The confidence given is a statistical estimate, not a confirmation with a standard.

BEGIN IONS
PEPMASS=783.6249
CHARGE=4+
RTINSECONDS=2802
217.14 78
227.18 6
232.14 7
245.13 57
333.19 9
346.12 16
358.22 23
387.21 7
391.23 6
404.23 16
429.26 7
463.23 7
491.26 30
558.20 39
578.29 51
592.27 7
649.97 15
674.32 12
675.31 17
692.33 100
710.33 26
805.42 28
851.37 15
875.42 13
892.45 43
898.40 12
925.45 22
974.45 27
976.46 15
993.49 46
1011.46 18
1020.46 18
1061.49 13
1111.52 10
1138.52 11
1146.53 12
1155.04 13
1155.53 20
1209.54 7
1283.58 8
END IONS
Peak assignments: a2+ at 217.14, int LL at 227.18, y2+ at 232.14, b2+ at 245.13, y3+ at 333.19, b3+ at 358.22, y4+ at 404.23, y5+ at 491.26, y6+ at 578.29, y7-H2O+ at 674.32, y7-NH3+ at 675.31, y7+ at 692.33, y8+ at 805.42, y9-NH3+ at 875.42, y9+ at 892.45, y10-NH3+ at 976.46, y10+ at 993.49, b21-H2O++ at 1011.46, b21++ at 1020.46, b22-NH3++ at 1061.49, b23-H2O++ at 1111.52, b24-NH3++ at 1155.53
Top candidate: MLLAAGSAAAGNNHRDDDTASVTSLNSSATGR (confidence 90%)
Modified residues: none | Elemental formula: C124H207N43O50S | Theoretical neutral mass: 3130.4698 Da | Precursor error: +0.2 ppm | Intensity explained: 71% | Bond coverage: 12 of 31 | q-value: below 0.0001 | Protein: Transcription initiation factor TFIID subunit 1 (Taf1, Q80UV9) | Location: 1153-1184 | Taxon: Mus musculus

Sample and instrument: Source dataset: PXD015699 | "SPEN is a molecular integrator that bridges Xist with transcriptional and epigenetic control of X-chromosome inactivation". The sample analysed here came from Mus musculus. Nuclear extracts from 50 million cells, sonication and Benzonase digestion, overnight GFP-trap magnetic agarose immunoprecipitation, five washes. Recorded for this sample: material: nuclear extract; extract: GFP-trap immunoprecipitate. The proteins underwent trypsin digestion. Mass spectrometer Q Exactive HF-X, fragmentation HCD.